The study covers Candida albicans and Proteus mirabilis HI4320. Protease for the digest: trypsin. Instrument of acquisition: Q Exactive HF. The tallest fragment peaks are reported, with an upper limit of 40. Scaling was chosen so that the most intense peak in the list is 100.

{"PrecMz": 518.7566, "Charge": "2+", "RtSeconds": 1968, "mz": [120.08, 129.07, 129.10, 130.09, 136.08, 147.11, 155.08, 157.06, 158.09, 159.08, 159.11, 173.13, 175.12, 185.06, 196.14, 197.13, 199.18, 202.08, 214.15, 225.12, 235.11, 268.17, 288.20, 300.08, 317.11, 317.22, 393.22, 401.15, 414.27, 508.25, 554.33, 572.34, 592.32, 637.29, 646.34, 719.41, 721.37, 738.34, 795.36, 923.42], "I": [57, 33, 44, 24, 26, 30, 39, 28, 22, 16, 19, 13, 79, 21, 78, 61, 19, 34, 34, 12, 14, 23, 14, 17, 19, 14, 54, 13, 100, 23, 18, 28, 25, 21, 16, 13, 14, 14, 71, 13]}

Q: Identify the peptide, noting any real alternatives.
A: QIGTEDFAR [firm]

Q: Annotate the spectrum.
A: [(120.08, "imm(F)"), (158.09, "y1-NH3"), (175.12, "y1"), (214.15, "a2"), (225.12, "b2-NH3"), (393.22, "y3"), (508.25, "y4"), (637.29, "y5"), (738.34, "y6"), (795.36, "y7")]

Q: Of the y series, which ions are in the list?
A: y1, y3, y4, y5, y6 and y7.